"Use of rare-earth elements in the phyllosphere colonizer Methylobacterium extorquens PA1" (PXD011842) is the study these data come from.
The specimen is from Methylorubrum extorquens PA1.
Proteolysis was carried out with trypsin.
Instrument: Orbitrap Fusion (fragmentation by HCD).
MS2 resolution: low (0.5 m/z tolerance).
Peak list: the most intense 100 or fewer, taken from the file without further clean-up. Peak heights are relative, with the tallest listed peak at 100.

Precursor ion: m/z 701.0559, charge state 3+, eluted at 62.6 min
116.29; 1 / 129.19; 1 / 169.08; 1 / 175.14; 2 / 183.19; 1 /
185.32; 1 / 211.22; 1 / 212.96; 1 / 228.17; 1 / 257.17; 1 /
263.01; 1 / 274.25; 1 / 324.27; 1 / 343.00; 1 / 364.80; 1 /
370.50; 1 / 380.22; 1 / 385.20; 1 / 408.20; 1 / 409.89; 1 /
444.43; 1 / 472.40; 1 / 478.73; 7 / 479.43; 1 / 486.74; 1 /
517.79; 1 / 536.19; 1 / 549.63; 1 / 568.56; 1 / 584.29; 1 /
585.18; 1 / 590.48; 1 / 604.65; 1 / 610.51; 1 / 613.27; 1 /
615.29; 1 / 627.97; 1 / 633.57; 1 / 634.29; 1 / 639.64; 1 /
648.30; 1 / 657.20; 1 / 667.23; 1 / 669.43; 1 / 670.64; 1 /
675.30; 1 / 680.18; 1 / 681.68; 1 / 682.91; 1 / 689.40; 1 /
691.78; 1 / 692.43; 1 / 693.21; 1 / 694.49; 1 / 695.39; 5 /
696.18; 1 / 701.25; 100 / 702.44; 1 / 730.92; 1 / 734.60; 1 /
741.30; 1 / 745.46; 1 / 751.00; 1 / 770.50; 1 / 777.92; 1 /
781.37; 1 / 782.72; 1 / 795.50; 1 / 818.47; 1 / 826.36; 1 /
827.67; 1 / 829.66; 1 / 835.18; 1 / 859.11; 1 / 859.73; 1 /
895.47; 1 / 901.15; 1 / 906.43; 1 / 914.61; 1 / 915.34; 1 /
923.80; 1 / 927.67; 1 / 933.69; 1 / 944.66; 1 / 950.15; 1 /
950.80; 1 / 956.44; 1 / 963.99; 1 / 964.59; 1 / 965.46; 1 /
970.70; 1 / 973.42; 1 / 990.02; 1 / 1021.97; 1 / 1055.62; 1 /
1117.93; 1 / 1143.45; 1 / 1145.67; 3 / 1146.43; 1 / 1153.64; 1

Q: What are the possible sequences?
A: RVEYGNVIVDLGRGEGIVR 99%

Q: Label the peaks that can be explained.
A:
175.14  y1
274.25  y2
385.20  b3
444.43  y4
478.73  y9²⁺
633.57  y12-H2O²⁺
691.78  y13²⁺
695.39  prec-H2O³⁺
818.47  b7
829.66  b15²⁺
859.11  y16²⁺
973.42  y18²⁺
1145.67  b10

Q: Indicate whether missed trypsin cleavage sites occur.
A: Missed cleavages: 2; C-terminal to R1 and R13.

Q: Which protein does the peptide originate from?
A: Transcription termination/antitermination protein NusA (nusA, A0A2N9AQV6), residues 150 to 168.